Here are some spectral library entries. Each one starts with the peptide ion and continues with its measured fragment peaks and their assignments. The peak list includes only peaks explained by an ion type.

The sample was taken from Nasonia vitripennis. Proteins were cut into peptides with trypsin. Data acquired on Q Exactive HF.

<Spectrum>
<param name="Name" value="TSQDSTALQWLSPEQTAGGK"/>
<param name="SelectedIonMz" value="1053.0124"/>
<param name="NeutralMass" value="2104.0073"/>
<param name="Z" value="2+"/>
<mz_array>147.112 186.124 204.134 244.091 261.153 331.124 332.191 355.160 415.224 432.171 433.237 561.296 673.281 691.291 786.361 787.391 804.374 874.424 932.418 987.508 1118.515 1156.562 1173.585 1213.589 1231.598 1283.646 1284.629 1301.642 1414.729 1485.758 1586.811 1673.842 1788.848</mz_array>
<intensity_array>74 30 31 67 140 92 92 35 118 83 142 93 116 115 93 827 128 1000 133 501 87 33 606 38 76 38 221 327 283 159 109 70 36</intensity_array>
<annotation>"y1" "y2-18" "y2" "internal QD" "y3" "internal SQD" "y4" "internal PEQ" "y5-18" "b4" "y5" "y6" "b7-18" "b7" "b8-18" "y8" "b8" "y9" "b9" "y10" "b10" "y11-17" "y11" "b11-18" "b11" "y12-18" "y12-17" "y12" "y13" "y14" "y15" "y16" "y17"</annotation>
</Spectrum>
Match confidence: 0.99

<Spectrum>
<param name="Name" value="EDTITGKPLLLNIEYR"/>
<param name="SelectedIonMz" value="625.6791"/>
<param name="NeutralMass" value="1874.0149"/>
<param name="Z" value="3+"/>
<mz_array>136.076 175.119 183.149 186.123 187.144 199.179 200.139 211.143 215.139 217.082 227.066 227.175 228.134 245.076 287.170 324.227 328.112 338.181 346.123 413.202 441.195 467.223 542.243 565.830 580.308 658.387 677.325 694.350 700.392 708.911 765.449 807.434 920.518 937.497 1033.598 1068.586 1113.619 1130.654</mz_array>
<intensity_array>78 122 84 290 194 45 53 97 109 102 185 28 78 181 172 112 236 280 179 148 96 255 140 184 265 77 85 729 50 188 60 411 224 71 93 56 70 1000</intensity_array>
<annotation>"imm. Y" "y1" "internal PL-28" "internal GK" "internal TI-28" "internal LL-28" "internal LN-28" "internal PL" "internal TI" "a2" "b2-18" "internal LL" "internal LN" "b2" "internal TGK" "internal PLL" "b3-18" "y2" "b3" "b8-17^2" "b4-18" "y3" "b5-18" "y9^2" "y4" "y11^2" "y5-17" "y5" "y12-17^2" "y12^2" "y13^2" "y6" "y7" "b9-18" "y8" "b10" "y9-17" "y9"</annotation>
</Spectrum>
Match confidence: 0.99

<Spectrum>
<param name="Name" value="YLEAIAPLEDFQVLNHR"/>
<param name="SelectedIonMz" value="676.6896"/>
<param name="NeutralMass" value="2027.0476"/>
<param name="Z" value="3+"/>
<mz_array>157.133 169.096 173.092 175.119 183.148 185.129 201.087 211.144 215.139 243.133 249.159 277.154 296.159 312.178 314.171 340.187 385.206 406.196 411.222 426.219 455.210 477.233 539.303 579.288 635.828 638.372 684.355 719.873 766.434 913.498 1028.524 1157.569 1367.704 1438.740</mz_array>
<intensity_array>77 74 51 181 158 115 197 123 70 105 1000 401 102 84 246 96 55 154 48 170 128 130 209 76 54 175 756 344 192 245 239 231 555 102</intensity_array>
<annotation>"internal AI-28" "internal AP" "internal EA-28" "y1" "internal PL-28" "internal AI" "internal EA" "internal PL" "internal LE-28" "internal LE" "a2" "b2" "internal LEA-18" "y2" "internal LEA" "internal PLE" "internal EAIA" "b3" "internal APLE" "y3" "internal PLED" "b4" "y4" "y9^2" "y10^2" "y5" "y11^2" "y12^2" "y6" "y7" "y8" "y9" "y11" "y12"</annotation>
</Spectrum>
Match confidence: 0.99